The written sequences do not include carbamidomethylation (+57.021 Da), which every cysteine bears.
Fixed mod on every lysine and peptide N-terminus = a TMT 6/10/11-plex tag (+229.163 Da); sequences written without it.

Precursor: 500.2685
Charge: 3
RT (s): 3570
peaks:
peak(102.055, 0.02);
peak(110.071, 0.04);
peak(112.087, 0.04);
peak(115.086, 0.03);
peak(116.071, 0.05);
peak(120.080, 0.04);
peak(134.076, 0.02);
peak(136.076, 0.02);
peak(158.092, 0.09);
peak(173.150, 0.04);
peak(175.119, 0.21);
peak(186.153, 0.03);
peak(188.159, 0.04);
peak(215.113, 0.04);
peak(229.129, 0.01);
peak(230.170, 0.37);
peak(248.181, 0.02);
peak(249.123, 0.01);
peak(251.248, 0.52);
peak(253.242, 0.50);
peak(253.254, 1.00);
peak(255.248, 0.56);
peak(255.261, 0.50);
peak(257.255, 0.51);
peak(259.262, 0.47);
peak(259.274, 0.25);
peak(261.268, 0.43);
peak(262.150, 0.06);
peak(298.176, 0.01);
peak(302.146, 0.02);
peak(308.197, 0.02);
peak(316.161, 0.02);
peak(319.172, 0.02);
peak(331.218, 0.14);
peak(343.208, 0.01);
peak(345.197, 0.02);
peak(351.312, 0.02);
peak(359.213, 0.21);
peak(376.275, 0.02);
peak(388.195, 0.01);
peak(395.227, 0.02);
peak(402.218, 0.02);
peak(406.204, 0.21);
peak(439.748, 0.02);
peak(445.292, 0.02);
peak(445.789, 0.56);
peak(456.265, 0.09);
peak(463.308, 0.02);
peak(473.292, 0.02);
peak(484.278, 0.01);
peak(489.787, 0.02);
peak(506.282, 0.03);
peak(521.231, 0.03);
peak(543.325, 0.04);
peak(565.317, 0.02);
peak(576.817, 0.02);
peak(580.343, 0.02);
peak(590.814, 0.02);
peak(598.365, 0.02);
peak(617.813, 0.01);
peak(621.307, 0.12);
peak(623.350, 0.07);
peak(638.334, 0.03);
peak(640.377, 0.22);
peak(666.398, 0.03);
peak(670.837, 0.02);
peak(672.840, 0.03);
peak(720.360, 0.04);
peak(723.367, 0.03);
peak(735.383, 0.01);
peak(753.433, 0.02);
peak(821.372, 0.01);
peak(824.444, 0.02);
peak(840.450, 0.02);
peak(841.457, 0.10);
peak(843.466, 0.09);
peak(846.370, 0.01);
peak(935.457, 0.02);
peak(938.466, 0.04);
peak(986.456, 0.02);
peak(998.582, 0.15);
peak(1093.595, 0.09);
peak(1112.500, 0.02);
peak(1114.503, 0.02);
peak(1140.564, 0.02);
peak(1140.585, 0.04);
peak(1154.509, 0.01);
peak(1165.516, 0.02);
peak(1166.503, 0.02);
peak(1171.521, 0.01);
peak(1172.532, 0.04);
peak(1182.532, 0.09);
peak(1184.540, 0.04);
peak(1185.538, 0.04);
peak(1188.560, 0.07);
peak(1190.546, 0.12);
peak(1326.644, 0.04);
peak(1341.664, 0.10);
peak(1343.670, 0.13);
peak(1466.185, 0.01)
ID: EFDKDSSGR
Est. probability: 0.90
Close rivals: -
Theoretical neutral mass: 1497.7829 Da; Share of listed intensity explained: 19%; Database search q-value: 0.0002; From protein: non-specific serine/threonine protein kinase (MGAL_10B068449, A0A8B6CMY8); Protein's organism: Mytilus galloprovincialis; Observed mass: 1497.784 Da
Ion assignments:
230.170	whole tag
359.213	b1
175.119	y1
406.204	y4
331.218	a1
621.307	b3
158.092	y1-NH3
1093.595	b5
112.087	Imm-R-NH3
215.113	y2-NH3
1140.585	y8
120.080	Imm-F
506.282	b2
521.231	y5
319.172	y3
102.055	Imm-E
302.146	y3-NH3
439.748	y6 2+
489.787	b4 2+
590.814	b6 2+
388.195	y4-H2O

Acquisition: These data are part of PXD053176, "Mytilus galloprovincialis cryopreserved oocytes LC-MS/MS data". The sample analysed here came from Mytilus galloprovincialis. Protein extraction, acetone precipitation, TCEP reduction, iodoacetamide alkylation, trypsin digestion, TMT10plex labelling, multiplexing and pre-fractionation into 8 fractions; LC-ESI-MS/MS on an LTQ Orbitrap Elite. The sample: material: oocytes; multiplexed conditions: seawater control, DMSO 1.5 M, ethylene glycol 1.5 M, each cryoprotectant with flash freezing or monitored slow freezing; fraction: 3. Enzyme used for proteolysis: trypsin. MS/MS acquired on LTQ Orbitrap Elite.